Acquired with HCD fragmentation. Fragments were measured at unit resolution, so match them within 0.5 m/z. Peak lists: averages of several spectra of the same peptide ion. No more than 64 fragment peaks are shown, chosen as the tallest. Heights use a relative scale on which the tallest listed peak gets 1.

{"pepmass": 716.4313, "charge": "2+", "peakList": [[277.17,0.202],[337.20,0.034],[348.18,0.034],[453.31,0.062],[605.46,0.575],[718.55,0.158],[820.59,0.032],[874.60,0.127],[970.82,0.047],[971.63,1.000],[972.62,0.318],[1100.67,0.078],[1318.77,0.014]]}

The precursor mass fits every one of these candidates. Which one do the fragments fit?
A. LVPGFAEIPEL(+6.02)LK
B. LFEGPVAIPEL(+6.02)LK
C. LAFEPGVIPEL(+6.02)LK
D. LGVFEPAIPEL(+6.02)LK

Candidate C, LAFEPGVIPEL(+6.02)LK. Matched ions (b and y): 3 for A, 3 for B, 6 for C and 3 for D.

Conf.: confident, 99%
What each peak is: y5 = 605.46 | y6 = 718.55 | y8 = 874.60 | y9 = 971.63 | y9 iso1 = 972.62 | y10 = 1100.67 | y12 = 1318.77